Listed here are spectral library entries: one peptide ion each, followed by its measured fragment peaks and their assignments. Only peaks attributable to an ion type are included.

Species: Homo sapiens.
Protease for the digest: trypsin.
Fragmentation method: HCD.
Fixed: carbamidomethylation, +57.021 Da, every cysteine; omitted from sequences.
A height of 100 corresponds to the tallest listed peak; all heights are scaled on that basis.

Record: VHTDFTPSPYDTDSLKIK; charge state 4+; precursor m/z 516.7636
110.072 15 imm(H)
120.081 59 imm(F)
129.103 100 y1-H2O
130.087 13 y1-NH3
136.076 23 imm(Y)
147.113 19 y1
157.097 47 internal-PS-CO
167.082 13 internal-PS-H2O
173.129 4 internal-SL-CO
183.113 8 internal-SL-H2O
185.092 34 internal-PS
201.124 10 internal-SL
217.083 9 internal-TD
233.129 32 internal-PY-CO
237.135 46 b2
242.187 9 y2-H2O
260.197 17 y2
261.124 15 internal-PY
294.708 7 y5^2
338.183 7 b3
351.166 7 b6^2
354.141 7 internal-HTD
376.151 17 internal-PYD
388.292 10 y3
393.880 16 y10^3
402.746 7 y7^2
453.210 26 b4
455.242 9 y12^3
455.576 11 y12^3 13C
541.792 17 y9^2
560.237 8 internal-PSPYD
572.282 17 a5
581.312 7 y10-H2O^2
581.814 7 y10-H2O^2 13C
582.267 9 b5-H2O
588.407 22 y5
590.317 98 y10^2
592.228 8 internal-PYDTD
600.278 45 b5
633.833 19 y11^2
682.358 10 y12^2
683.315 29 b6-H2O
701.327 21 b6
703.435 9 y6
804.484 20 y7
919.510 31 y8
1082.575 21 y9
1179.630 19 y10
P(correct): 90%
Close rivals: VHTDFTPSPYDTDSLKLK (5%)

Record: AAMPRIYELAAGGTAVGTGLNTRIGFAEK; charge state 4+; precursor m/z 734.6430
101.071 6 internal-AG-CO
102.055 17 imm(E)
104.053 38 imm(M)
115.087 12 a2
120.081 26 imm(F)
129.066 8 internal-AG
129.102 24 y1-H2O
130.086 14 y1-NH3
136.076 22 imm(Y)
143.082 18 b2
143.118 8 internal-AV-CO
147.113 27 y1
171.113 6 internal-AV
173.092 10 internal-TA
185.129 10 internal-LA
198.087 13 internal-NT-H2O
201.088 10 internal-AE
216.098 9 internal-NT
229.100 6 internal-MP
258.144 10 y2-H2O
276.158 9 y2
287.135 15 internal-AGGT
347.194 9 y3
466.737 15 b8^2
509.282 15 y9-H2O^2
523.279 38 b9^2
551.283 10 y5
558.797 20 b10^2
594.316 9 b11^2
603.337 10 y11^2
653.859 16 y12^2
659.353 14 internal-PRIYE
673.362 10 y13-H2O^2
682.371 91 y13^2
692.853 8 b14-H2O^2
722.904 6 y14-H2O^2
731.905 62 y14^2
767.423 40 y15^2
772.438 11 internal-PRIYEL
803.432 6 b7
817.950 15 y16^2
846.460 27 y17^2
874.969 63 y18^2
888.148 8 y26^3
901.486 19 y19-H2O^2
904.478 8 a8
910.488 39 y19^2
932.469 100 b8
937.001 9 y20-H2O^2
946.010 10 y20^2
946.506 13 y20^2 13C
1017.555 6 y9-H2O
1035.562 11 y9
1045.549 45 b9
1088.595 9 a10
1116.588 38 b10
1187.630 15 b11
1205.667 13 y11
1306.716 7 y12
1363.736 28 y13
1462.804 6 y14
P(correct): 99%